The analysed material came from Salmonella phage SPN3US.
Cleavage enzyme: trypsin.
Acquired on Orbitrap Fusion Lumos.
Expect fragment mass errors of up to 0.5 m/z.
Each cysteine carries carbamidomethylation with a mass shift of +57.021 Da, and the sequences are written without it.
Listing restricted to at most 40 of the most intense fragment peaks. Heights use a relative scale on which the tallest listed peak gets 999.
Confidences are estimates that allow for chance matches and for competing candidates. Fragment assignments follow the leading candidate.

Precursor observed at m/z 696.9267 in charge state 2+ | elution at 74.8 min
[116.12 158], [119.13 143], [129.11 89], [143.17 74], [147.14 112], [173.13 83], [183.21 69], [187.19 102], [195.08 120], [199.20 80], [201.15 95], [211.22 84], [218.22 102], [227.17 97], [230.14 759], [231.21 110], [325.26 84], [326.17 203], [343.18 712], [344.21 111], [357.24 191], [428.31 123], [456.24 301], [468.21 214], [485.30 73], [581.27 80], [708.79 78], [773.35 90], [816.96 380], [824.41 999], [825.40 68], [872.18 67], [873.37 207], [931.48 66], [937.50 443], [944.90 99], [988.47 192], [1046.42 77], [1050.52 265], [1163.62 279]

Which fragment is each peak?
| m/z | ion |
|---|---|
| 147.14 | y1 +K |
| 357.24 | y3 +PL |
| 485.30 | y4 +Q |
| 824.41 | y7 +PLE |
| 937.50 | y8 +I |
| 1050.52 | y9 +I |
| 1163.62 | y10 +L |
| 230.14 | b2 +TQ |
| 343.18 | b3 +L |
| 456.24 | b4 +I |
| 129.11 | y1-H2O |
| 468.21 | y4-NH3 |
| 325.26 | b3-H2O |
| 326.17 | b3-NH3 |
| 428.31 | a4 |
| 825.40 | y7 13C |

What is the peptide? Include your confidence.
TQLIIPLEQPLK
Confidence in the match: 0.99

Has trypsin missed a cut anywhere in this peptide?
Count: 0.

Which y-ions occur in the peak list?
y1, y3, y4, y7, y8, y9 and y10.

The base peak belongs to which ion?
What appears at m/z 824.41 is y7, namely the last 7 residues (PLEQPLK), charge 1+.

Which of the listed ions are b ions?
b2, b3 and b4.